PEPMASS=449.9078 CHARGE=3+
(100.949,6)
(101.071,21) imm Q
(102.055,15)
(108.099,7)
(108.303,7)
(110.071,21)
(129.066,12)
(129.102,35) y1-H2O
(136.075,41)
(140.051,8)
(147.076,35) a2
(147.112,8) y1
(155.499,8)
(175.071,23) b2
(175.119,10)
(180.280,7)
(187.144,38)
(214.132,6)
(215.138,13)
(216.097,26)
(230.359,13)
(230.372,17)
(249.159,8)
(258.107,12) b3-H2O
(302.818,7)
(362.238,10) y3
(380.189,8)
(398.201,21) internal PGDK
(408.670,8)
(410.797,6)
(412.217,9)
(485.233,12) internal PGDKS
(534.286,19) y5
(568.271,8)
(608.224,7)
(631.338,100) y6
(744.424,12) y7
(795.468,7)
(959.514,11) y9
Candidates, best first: {"SSTLSQLPGDKSK": "99%"}
Precursor error: -1.9 ppm
Intensity explained: 50%
Cleavages seen: 7 of 12
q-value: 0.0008
Precursor neutral mass: 1346.702 Da

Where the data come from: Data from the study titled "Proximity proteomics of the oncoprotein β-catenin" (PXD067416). The analysed material came from Homo sapiens. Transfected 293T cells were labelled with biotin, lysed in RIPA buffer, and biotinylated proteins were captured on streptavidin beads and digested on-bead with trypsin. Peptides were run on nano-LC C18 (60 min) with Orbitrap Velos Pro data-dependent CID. enzyme=trypsin. For these measurements the instrument was LTQ Orbitrap Velos and fragmentation was done by HCD.